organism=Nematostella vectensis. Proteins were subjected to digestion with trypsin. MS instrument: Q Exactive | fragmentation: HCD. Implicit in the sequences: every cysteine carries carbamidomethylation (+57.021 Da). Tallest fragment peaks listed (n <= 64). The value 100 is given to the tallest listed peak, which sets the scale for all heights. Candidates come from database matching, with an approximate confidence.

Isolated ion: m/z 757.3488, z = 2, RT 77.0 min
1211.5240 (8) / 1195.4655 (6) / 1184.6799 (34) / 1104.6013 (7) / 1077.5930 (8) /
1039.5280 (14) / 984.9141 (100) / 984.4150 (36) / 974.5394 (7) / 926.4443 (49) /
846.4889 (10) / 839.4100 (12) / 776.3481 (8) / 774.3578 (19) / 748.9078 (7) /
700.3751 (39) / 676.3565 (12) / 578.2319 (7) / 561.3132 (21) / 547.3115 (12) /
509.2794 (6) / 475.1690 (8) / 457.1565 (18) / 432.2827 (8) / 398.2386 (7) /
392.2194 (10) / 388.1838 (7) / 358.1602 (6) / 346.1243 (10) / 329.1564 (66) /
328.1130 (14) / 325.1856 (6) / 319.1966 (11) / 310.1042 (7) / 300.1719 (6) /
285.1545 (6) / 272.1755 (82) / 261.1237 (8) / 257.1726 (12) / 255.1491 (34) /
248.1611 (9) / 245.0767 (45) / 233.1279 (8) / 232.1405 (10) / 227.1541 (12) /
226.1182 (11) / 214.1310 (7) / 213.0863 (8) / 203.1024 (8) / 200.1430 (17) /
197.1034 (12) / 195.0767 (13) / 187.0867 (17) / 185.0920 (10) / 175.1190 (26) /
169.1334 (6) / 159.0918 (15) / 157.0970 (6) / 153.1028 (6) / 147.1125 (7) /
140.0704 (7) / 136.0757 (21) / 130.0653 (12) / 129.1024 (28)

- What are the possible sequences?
  ETDEISYEDLATK - 99%

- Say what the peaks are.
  {"926.4443": "y8", "129.1024": "y1-H2O", "136.0757": "imm. Y", "457.1565": "b4-H2O", "328.1130": "b3-H2O", "1039.5280": "y9", "547.3115": "y5", "839.4100": "y7", "676.3565": "y6", "319.1966": "y3", "346.1243": "b3", "248.1611": "y2", "475.1690": "b4", "203.1024": "a2", "213.0863": "b2-H2O", "432.2827": "y4", "147.1125": "y1", "358.1602": "internal-DEI"}

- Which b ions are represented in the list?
  b3 and b4.